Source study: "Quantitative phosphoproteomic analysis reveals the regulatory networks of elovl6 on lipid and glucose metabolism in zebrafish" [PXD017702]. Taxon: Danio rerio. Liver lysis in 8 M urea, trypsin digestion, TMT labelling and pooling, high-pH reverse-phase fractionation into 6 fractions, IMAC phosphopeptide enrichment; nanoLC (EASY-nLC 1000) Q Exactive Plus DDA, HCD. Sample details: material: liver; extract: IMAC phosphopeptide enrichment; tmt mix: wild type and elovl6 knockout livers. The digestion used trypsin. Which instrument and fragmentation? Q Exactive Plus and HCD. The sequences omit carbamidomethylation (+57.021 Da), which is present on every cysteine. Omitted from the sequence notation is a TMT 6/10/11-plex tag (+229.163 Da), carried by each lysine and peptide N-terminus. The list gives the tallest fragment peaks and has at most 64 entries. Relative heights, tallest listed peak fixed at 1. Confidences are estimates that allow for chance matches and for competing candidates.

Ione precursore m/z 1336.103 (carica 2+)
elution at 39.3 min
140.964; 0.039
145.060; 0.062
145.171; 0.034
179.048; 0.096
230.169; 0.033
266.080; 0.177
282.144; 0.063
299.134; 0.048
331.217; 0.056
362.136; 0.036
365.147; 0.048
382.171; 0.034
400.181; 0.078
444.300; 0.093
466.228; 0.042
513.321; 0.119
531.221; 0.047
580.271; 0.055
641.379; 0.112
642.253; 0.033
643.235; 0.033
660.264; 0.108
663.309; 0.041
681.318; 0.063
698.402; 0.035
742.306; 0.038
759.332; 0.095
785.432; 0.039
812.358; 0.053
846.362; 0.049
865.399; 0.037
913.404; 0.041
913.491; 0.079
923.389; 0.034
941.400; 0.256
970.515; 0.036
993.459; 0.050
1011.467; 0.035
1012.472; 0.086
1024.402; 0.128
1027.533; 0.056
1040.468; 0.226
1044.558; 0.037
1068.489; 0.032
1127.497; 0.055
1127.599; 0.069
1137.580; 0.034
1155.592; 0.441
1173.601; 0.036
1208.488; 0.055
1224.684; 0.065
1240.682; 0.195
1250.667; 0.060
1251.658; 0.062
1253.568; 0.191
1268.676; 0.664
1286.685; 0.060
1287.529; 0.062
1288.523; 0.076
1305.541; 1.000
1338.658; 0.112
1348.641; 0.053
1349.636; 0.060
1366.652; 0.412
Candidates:
#1 TLS(ph)QGSQGGQLPPSPSNTMEVSC 0.95
Mods: phosphorylation on S3
Monoisotopic mass: 2670.1869 Da
Share of listed intensity explained: 73%
Protein: Protein NDRG2 (ndrg2, Q5PR98)
What each peak is:
140.964; 0.039 <unknown>
145.060; 0.062 <internal GS>
145.171; 0.034 <unknown>
179.048; 0.096 <y1>
230.169; 0.033 <intact tag>
266.080; 0.177 <y2>
282.144; 0.063 <internal PPS>
299.134; 0.048 <internal PSN>
331.217; 0.056 <b1>
362.136; 0.036 <internal TME>
365.147; 0.048 <y3>
382.171; 0.034 <unknown>
400.181; 0.078 <internal PSNT>
444.300; 0.093 <b2>
466.228; 0.042 <internal PPSPS>
513.321; 0.119 <b3-98>
531.221; 0.047 <internal PSNTM>
580.271; 0.055 <internal PPSPSN>
641.379; 0.112 <b4-98>
642.253; 0.033 <unknown>
643.235; 0.033 <unknown>
660.264; 0.108 <internal PSNTME>
663.309; 0.041 <unknown>
681.318; 0.063 <unknown>
698.402; 0.035 <b5-98>
742.306; 0.038 <unknown>
759.332; 0.095 <unknown>
785.432; 0.039 <b6-98>
812.358; 0.053 <unknown>
846.362; 0.049 <unknown>
865.399; 0.037 <b6-18>
913.404; 0.041 <unknown>
913.491; 0.079 <b7-98>
923.389; 0.034 <unknown>
941.400; 0.256 <unknown>
970.515; 0.036 <b8-98>
993.459; 0.050 <b7-18>
1011.467; 0.035 <b7>
1012.472; 0.086 <unknown>
1024.402; 0.128 <y9>
1027.533; 0.056 <b9-98>
1040.468; 0.226 <unknown>
1044.558; 0.037 <unknown>
1068.489; 0.032 <b8>
1127.497; 0.055 <unknown>
1127.599; 0.069 <unknown>
1137.580; 0.034 <unknown>
1155.592; 0.441 <b10-98>
1173.601; 0.036 <unknown>
1208.488; 0.055 <y11>
1224.684; 0.065 <unknown>
1240.682; 0.195 <unknown>
1250.667; 0.060 <unknown>
1251.658; 0.062 <unknown>
1253.568; 0.191 <b10>
1268.676; 0.664 <b11-98>
1286.685; 0.060 <unknown>
1287.529; 0.062 <y12-18>
1288.523; 0.076 <y12-17>
1305.541; 1.000 <y12>
1338.658; 0.112 <a11>
1348.641; 0.053 <b11-18>
1349.636; 0.060 <b11-17>
1366.652; 0.412 <b11>